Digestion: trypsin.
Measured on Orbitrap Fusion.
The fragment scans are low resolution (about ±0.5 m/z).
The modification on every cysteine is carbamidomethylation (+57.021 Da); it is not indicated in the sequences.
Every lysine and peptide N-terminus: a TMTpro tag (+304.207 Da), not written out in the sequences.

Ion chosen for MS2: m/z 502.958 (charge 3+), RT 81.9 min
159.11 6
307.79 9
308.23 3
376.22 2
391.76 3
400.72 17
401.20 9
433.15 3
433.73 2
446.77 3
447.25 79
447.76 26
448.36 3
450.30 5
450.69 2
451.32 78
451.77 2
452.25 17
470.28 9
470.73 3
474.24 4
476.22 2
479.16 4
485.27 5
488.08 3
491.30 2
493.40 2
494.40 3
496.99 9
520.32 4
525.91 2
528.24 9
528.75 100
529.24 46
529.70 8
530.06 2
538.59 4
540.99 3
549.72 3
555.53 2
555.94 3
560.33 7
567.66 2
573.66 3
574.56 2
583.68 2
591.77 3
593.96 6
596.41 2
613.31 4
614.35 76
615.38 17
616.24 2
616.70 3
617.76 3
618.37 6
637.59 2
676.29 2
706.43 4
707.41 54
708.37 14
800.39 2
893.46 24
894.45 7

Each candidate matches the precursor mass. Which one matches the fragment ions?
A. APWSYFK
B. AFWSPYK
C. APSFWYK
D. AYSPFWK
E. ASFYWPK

C
Tally of matched b and y ions: 2 for A, 5 for B, 10 for C, 4 for D and 2 for E.

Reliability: 0.99
Fragment annotation: immonium W (159.11); y2 2+ (307.79); b1 (376.22); y3 2+ (400.72); b5 2+ (447.25); y1 (451.32); y4 2+ (474.24); precursor-H2O 3+ (496.99); b6 2+ (528.75); b3 (560.33); y2-H2O (596.41); y2 (614.35); y2 isotope (615.38); b4 (707.41); b4 isotope (708.37); y3 (800.39); b5 (893.46); b5 isotope (894.45)